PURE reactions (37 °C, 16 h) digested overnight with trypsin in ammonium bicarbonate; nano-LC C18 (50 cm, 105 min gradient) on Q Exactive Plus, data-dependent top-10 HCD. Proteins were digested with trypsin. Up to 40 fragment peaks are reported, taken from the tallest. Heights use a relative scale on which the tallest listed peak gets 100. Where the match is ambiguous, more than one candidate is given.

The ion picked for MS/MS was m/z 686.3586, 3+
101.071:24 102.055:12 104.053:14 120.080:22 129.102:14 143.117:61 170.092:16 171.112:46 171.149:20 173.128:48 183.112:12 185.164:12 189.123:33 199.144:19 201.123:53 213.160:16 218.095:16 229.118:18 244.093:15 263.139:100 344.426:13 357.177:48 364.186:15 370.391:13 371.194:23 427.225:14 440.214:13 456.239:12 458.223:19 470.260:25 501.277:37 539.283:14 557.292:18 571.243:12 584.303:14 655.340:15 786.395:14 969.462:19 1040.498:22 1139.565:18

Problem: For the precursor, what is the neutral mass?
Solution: 2056.054 Da, where the mass equals 3 times (m/z − 1.00728).

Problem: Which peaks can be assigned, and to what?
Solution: [(263.139, "y2"), (364.186, "y3"), (171.112, "b2"), (357.177, "b4"), (470.260, "b5"), (584.303, "b6"), (655.340, "b7"), (969.462, "b10"), (1040.498, "b11"), (1139.565, "b12"), (143.117, "a2"), (171.149, "VV-CO internal"), (185.164, "VL-CO internal"), (199.144, "VV internal"), (201.123, "LD-CO internal"), (213.160, "VL internal"), (229.118, "LD internal"), (244.093, "DQ internal"), (458.223, "LDQT internal"), (101.071, "imm. Q"), (102.055, "imm. E"), (120.080, "imm. F")]

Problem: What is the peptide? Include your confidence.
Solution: AVDAINAGQEAVVVLDQTPF
Estimated confidence: 0.99
Runners-up: none in contention

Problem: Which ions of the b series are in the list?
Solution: b2, b4, b5, b6, b7, b10, b11 and b12.

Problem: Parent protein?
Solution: Alanine--tRNA ligase (alaS, Q8X3W8, Escherichia coli), residues 479 to 498.

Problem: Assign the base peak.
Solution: At m/z 263.139: y2, corresponding to the last 2 residues (PF), charge 1+.

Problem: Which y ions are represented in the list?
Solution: y2 and y3.